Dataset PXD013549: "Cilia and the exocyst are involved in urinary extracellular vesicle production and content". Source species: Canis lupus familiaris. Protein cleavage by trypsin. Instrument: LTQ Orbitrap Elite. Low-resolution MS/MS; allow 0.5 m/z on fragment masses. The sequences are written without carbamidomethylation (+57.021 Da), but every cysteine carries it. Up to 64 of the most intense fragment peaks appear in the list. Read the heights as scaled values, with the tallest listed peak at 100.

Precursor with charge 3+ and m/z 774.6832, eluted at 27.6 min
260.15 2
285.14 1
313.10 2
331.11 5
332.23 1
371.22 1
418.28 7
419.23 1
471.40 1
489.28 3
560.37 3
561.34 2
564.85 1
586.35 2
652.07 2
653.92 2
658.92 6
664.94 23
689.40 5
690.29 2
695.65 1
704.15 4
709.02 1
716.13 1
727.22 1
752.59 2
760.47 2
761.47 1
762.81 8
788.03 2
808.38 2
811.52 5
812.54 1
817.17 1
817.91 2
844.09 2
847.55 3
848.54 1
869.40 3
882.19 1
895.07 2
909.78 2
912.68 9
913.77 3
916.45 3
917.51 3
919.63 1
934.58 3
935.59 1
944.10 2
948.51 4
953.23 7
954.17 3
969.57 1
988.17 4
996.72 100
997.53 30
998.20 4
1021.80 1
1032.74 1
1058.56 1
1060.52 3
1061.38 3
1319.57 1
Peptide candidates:
1. SDGAPASDSKPSSGGSSSAEAAPSSK (99%)
Modified residues: none; Elemental formula: C91H148N28O43
Ions assigned:
260.15 → b3
331.11 → b4
418.28 → y4
419.23 → y4 iso1
489.28 → y5
560.37 → y6
586.35 → b7
664.94 → y22+++
689.40 → y7
690.29 → y7 iso1
704.15 → y16++
760.47 → y8
761.47 → y8 iso1
811.52 → y18++
847.55 → y9
848.54 → y9 iso1
912.68 → y20++
934.58 → y10
935.59 → y10 iso1
944.10 → b22-H2O++
953.23 → b22++
996.72 → y22++